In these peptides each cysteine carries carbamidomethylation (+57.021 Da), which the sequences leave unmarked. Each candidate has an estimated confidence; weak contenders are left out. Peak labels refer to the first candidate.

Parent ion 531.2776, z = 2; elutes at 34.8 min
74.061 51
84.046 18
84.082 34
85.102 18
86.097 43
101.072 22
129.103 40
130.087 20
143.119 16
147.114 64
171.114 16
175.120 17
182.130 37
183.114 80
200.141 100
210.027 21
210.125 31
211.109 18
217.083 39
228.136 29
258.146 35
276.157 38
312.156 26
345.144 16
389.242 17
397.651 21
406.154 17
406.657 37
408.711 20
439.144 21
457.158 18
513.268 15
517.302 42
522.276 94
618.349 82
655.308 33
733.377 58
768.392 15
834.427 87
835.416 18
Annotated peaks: y1 +K (147.114), y2 +E (276.157), y3 +I (389.242), y5 +GA (517.302), y6 +T (618.349), y7 +D (733.377), y8 +T (834.427), b2 +QV (228.136), y1-H2O (129.103), y1-NH3 (130.087), y2-H2O (258.146), y8-H2O^2+ (408.711), b2-H2O (210.125), b2-NH3 (211.109), b3-NH3 (312.156), b7-H2O (655.308), b8-H2O (768.392), a1 (101.072), a2 (200.141), prec-H2O^2+ (522.276), internal TD (217.083), internal DTGA (345.144), imm T (74.061), imm E-H2O (84.046), imm K-NH3 (84.082), imm L/I (86.097)
Candidate: QVTDTGAIEK
Reliability: firm
PTMs: none; Formula: C44H76N12O18; Theoretical neutral mass: 1060.5401 Da; Explained intensity: 75%

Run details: Digestion protease: trypsin. Source instrument: Q Exactive.